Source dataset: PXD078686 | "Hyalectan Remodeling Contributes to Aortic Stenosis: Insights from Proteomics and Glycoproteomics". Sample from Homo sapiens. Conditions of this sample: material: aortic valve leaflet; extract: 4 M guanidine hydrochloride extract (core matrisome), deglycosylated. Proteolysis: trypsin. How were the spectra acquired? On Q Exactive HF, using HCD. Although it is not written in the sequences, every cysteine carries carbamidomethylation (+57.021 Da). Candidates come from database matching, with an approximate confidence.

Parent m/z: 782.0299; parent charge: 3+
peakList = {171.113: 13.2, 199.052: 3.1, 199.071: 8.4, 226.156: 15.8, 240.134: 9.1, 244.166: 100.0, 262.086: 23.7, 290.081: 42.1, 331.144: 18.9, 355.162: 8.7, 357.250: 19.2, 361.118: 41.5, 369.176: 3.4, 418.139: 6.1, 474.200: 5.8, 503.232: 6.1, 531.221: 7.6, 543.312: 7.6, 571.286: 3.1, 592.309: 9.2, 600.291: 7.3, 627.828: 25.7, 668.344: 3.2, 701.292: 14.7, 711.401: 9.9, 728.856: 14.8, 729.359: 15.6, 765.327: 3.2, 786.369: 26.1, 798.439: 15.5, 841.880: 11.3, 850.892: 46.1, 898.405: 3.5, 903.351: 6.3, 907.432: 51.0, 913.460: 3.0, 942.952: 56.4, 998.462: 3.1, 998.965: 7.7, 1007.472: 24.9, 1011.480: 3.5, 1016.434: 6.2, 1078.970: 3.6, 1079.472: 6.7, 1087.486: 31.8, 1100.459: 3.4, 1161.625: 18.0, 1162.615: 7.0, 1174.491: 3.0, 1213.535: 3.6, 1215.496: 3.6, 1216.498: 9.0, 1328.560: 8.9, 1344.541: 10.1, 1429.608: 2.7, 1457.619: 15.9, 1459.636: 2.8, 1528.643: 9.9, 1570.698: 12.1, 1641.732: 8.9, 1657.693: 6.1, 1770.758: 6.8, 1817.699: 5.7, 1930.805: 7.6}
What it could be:
  GICEALEDSDGRQDSPAGELPK: high
Modified residues: only the fixed ones | Elemental formula: C95H154N28O39S | Matched intensity: 75% | Bonds covered: 14 of 21 | Organism: Homo sapiens | Order taken from the database: G1-I2, S9-D10, G11-Q13, P16-A17, G18-E19, P21-K22
Annotation: 171.113 b2; 226.156 y2-H2O; 244.166 y2; 262.086 internal CE-CO; 290.081 internal CE; 331.144 b3; 355.162 internal PAGE; 357.250 y3; 361.118 internal CEA; 474.200 internal ICEA; 503.232 a5; 531.221 b5; 543.312 y5; 627.828 y12^2; 711.401 y7; 728.856 y14^2; 729.359 y14^2 iso1; 786.369 y15^2; 798.439 y8; 841.880 y16-H2O^2; 850.892 y16^2; 907.432 y17^2; 913.460 y9; 942.952 y18^2; 998.462 y19-H2O^2; 998.965 y19-NH3^2; 1007.472 y19^2; 1078.970 y20-NH3^2; 1079.472 y20-NH3^2 iso1; 1087.486 y20^2; 1528.643 b14-H2O